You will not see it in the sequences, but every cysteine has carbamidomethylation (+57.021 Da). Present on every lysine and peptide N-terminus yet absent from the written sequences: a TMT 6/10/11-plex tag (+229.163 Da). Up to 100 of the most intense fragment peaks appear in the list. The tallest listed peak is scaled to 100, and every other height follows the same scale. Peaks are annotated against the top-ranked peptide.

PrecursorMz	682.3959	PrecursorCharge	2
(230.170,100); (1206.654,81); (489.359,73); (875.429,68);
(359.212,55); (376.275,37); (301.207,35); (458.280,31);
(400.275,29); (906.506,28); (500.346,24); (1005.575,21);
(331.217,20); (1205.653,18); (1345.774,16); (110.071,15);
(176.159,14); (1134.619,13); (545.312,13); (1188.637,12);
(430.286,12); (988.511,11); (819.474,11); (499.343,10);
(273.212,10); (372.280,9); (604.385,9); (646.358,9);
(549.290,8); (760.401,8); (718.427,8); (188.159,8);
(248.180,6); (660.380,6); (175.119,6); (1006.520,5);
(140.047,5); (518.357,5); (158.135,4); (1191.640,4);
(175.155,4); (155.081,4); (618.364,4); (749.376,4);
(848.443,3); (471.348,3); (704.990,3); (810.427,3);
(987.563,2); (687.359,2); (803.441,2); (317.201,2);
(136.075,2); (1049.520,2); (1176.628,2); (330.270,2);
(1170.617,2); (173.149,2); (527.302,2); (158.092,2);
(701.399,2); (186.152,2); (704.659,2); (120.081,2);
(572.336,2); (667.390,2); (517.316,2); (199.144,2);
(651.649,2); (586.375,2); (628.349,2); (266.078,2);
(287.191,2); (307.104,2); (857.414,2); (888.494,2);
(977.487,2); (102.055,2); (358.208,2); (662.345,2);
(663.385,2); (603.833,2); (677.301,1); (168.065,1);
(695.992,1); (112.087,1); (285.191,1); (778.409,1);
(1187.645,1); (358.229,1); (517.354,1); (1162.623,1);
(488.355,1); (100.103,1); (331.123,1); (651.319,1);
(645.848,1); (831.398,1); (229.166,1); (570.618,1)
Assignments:
102.06 → Imm-E
230.17 → whole tag
331.12 → int TND
331.22 → a1+
359.21 → b1+
376.28 → y1+
430.29 → a2+
458.28 → b2+
471.35 → y2-H2O+
489.36 → y2+
517.32 → a3+
527.30 → b3-H2O+
545.31 → b3+
586.38 → y3-H2O+
604.39 → y3+
618.36 → a4+
628.35 → b4-H2O+
646.36 → b4+
701.40 → y4-NH3+
718.43 → y4+
760.40 → b5+
819.47 → y5+
857.41 → b6-H2O+
875.43 → b6+
888.49 → y6-H2O+
906.51 → y6+
987.56 → y7-H2O+
988.51 → b7+
1005.58 → y7+
Possible peptides:
1. EVSTNDLK: 0.99
Mods: only the fixed ones | Calculated mass: 1362.7760 Da | Intensity explained: 55% | Bond coverage: 7 of 7 | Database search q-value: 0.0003 | Protein match: Small ribosomal subunit protein eS1 (v1g242621, A7S3J7) | Organism: Nematostella vectensis | Precursor neutral mass: 1362.777 Da | Stretches of unproven order: none

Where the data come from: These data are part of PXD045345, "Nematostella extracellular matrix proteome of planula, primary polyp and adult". Sample: Nematostella vectensis. Cleaved with trypsin. Mass spectrometer used: Q Exactive.